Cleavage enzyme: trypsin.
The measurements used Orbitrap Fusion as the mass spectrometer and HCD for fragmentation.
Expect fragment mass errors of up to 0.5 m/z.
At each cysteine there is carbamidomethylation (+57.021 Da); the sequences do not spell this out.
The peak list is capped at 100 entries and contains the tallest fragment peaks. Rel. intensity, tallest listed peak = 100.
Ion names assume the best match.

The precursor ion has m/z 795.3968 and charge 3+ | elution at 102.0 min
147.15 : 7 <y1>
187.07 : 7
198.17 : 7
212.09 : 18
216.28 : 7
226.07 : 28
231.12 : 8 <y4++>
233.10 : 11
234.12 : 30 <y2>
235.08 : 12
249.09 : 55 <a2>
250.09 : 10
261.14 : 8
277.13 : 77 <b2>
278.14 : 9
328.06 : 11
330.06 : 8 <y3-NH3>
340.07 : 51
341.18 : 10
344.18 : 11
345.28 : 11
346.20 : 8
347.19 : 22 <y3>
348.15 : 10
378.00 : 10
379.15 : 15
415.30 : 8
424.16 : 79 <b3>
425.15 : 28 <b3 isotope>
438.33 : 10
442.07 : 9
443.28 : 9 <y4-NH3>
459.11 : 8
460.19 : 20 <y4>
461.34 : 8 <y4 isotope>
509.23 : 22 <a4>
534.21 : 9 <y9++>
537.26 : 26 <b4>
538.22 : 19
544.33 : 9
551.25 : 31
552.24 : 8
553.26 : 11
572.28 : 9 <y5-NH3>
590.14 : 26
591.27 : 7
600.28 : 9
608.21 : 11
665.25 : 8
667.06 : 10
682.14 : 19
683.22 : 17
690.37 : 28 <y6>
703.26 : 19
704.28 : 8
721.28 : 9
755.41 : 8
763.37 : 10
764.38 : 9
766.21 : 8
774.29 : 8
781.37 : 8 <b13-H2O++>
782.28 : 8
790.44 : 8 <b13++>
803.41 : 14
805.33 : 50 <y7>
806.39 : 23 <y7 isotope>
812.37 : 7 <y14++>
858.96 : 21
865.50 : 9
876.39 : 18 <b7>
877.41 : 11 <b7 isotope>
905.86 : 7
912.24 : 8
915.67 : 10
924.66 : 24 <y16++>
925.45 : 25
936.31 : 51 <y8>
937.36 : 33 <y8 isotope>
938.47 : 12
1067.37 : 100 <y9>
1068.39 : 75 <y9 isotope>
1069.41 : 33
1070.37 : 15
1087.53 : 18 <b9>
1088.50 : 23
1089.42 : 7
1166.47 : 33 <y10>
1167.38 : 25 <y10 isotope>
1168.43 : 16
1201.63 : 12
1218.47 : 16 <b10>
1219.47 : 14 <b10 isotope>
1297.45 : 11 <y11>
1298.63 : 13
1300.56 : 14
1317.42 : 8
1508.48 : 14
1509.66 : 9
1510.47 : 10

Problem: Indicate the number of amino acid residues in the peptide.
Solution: Residue count: 20.

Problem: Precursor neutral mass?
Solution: 2383.169 Da; that is (m/z − 1.00728) times 3.

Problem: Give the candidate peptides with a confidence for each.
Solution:
1. YLFLPQNPNMVMMDTEIISK - almost certain, 99%